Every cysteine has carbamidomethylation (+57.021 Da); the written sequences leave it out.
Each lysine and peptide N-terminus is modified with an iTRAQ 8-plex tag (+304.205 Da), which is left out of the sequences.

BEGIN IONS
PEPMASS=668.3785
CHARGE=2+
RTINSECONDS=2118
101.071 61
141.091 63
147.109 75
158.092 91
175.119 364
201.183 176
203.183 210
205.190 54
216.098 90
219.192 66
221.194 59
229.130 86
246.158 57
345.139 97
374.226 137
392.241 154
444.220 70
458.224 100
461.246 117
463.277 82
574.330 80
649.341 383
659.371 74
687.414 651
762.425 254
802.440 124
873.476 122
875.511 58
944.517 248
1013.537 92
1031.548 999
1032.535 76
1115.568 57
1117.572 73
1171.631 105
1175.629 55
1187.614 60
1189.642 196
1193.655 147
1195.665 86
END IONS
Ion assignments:
y1 175.119
y2 246.158
y4 461.246
y5 574.330
y6 687.414
y7 802.440
y8 873.476
y9 944.517
b1 392.241
b2 463.277
b4 649.341
b5 762.425
b6 875.511
y1-17 158.092
y2-17 229.130
y4-17 444.220
precursor-18(2+) 659.371
int(SQ) 216.098
immonium Q 101.071
Putative IDs:
- SAADLISQAR - 99%
Elemental formula: C49[13C]7H98N17[15N]O19
Error: -2.7 ppm
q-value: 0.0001

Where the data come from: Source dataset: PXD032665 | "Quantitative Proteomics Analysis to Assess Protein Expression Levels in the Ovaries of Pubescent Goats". The analysed material came from Capra hircus. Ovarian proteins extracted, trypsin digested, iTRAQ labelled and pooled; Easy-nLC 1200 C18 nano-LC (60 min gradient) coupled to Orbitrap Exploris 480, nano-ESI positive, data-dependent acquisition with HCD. Sample conditions: strain: Anhui white goat; material: ovary; itraq mix: prepubertal and pubertal ovaries. Protease: trypsin.